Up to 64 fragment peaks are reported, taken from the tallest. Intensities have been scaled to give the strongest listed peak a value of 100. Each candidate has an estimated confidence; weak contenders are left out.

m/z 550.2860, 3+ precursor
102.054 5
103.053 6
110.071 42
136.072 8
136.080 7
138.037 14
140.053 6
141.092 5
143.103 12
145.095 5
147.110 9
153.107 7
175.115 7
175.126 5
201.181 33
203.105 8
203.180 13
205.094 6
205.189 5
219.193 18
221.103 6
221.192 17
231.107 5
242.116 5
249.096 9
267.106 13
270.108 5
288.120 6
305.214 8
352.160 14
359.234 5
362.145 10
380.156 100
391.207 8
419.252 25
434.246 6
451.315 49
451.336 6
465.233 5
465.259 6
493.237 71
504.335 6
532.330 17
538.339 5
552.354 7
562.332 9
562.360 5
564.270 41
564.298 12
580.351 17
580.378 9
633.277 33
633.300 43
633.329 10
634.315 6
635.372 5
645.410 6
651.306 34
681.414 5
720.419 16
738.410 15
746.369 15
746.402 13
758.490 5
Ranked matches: {"[+42.0106]-AEHLASIFGTEK[+304.2054]": "99%"}
Modified residues: acetylation on the N-terminus and an iTRAQ 8-plex tag on K12
Theoretical neutral mass: 1647.8775 Da
Precursor mass error: -25.0 ppm
Explained intensity: 55%
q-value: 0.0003
Order not shown by the fragments: A1-H3, I7-G9
Annotated peaks:
102.054 5 immonium E
103.053 6 ?
110.071 42 immonium H
136.072 8 ?
136.080 7 ?
138.037 14 ?
140.053 6 ?
141.092 5 ?
143.103 12 ?
145.095 5 ?
147.110 9 ?
153.107 7 ?
175.115 7 ?
175.126 5 ?
201.181 33 ?
203.105 8 ?
203.180 13 ?
205.094 6 internal-FG
205.189 5 ?
219.193 18 ?
221.103 6 ?
221.192 17 ?
231.107 5 ?
242.116 5 ?
249.096 9 internal-EH-H2O
267.106 13 internal-EH
270.108 5 internal-GTE-H2O
288.120 6 internal-GTE
305.214 8 ?
352.160 14 a3
359.234 5 ?
362.145 10 b3-H2O
380.156 100 b3
391.207 8 ?
419.252 25 ?
434.246 6 y5-H2O 2+
451.315 49 y1
451.336 6 ?
465.233 5 ?
465.259 6 ?
493.237 71 b4
504.335 6 ?
532.330 17 ?
538.339 5 ?
552.354 7 ?
562.332 9 ?
562.360 5 y2-H2O
564.270 41 b5
564.298 12 ?
580.351 17 y2
580.378 9 ?
633.277 33 ?
633.300 43 b6-H2O
633.329 10 ?
634.315 6 ?
635.372 5 y9 2+
645.410 6 ?
651.306 34 b6
681.414 5 y3
720.419 16 y4-H2O
738.410 15 ?
746.369 15 b7-H2O
746.402 13 ?
758.490 5 ?

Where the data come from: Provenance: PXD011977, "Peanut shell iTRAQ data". This sample is of Arachis hypogaea origin. Sample details: run type: fraction series; material: shell; extract: high-pH reversed-phase peptide fraction; itraq channels: mixed treatment conditions. For digestion, trypsin was used. Analysis was carried out on TripleTOF 5600.